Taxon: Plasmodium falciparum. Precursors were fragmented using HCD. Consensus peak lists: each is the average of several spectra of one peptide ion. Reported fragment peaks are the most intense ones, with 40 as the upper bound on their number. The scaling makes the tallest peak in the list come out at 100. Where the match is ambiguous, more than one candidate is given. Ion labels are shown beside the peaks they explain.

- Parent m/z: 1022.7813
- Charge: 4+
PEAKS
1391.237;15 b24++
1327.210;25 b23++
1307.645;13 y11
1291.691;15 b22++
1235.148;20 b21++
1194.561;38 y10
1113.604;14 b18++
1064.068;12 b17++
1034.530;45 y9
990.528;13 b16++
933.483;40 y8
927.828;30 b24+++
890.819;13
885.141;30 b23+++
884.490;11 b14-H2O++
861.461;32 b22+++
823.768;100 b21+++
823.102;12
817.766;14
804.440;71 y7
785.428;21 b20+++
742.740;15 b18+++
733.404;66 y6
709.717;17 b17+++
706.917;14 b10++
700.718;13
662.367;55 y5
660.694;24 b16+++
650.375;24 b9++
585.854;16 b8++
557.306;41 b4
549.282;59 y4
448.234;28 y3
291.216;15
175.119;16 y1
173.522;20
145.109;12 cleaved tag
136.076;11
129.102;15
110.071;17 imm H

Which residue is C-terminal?
Arginine (R).

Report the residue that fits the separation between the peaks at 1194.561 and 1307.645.
Taking the difference yields 113.084, in agreement with leucine or isoleucine (L/I), residue mass 113.084.

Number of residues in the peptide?
A total of 35 residues.

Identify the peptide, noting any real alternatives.
[+144.1021]-LSPDVK[+144.1021]LEELASNTHGFVGADLAQLC[+57.0215]TEAALTC[+57.0215]IR [99%]

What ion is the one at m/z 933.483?
The annotation at m/z 933.483 is y8, which stands for the last 8 residues (EAALTCIR), charge 1+.

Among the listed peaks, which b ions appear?
b4, b8, b9, b10, b16, b17, b18, b20, b21, b22, b23 and b24.

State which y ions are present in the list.
y1, y3, y4, y5, y6, y7, y8, y9, y10 and y11.